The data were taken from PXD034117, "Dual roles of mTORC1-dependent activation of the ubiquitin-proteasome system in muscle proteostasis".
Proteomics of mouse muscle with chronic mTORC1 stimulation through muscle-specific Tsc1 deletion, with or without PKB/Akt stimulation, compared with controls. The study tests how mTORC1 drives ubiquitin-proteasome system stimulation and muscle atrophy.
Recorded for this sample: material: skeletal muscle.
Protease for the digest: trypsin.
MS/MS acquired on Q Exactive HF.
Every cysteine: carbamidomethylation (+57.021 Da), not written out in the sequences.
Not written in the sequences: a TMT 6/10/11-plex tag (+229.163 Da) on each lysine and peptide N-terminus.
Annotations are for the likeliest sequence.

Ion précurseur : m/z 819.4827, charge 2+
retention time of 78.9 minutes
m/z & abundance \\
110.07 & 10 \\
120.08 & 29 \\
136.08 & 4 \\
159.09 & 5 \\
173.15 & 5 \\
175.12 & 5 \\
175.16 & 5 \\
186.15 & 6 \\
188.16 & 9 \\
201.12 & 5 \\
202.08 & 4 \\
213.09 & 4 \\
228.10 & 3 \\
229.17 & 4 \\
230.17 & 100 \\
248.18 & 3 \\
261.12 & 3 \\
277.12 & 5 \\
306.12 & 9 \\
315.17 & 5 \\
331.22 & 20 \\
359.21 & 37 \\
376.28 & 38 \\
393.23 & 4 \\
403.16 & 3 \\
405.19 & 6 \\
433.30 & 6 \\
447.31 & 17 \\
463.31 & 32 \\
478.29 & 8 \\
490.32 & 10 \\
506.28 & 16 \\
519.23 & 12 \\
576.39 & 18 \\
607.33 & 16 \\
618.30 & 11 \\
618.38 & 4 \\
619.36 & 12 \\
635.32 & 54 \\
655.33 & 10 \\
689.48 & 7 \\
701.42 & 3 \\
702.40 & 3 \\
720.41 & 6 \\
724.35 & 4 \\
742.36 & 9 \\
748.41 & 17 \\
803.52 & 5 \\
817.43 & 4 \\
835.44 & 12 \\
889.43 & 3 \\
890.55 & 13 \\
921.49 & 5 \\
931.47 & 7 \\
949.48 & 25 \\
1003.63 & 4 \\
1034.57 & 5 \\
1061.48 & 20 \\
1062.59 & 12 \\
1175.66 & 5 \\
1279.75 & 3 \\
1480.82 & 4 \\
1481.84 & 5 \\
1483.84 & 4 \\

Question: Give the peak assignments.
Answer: 376.28: y1, 463.31: y2, 576.39: y3, 689.48: y4, 803.52: y5, 890.55: y6, 1003.63: y7, 1279.75: y9, 359.21: b1, 506.28: b2, 635.32: b3, 748.41: b4, 835.44: b5, 949.48: b6, 1175.66: b8, 817.43: b5-H2O, 931.47: b6-H2O, 331.22: a1, 478.29: a2, 607.33: a3, 720.41: a4, 921.49: a6, 201.12: internal IS, 202.08: internal SN, 277.12: internal FE, 315.17: internal ISN, 120.08: imm F, 230.17: intact tag

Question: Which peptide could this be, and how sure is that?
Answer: EFEISNLISK - 0.99
Probable second peptide in the scan: YFDSFGDLSSASAIM[Oxidation]GNAK [z=3] - 447.31: y2, 618.38: y4, 655.33: b3, 742.36: b4, 889.43: b5, 1061.48: b7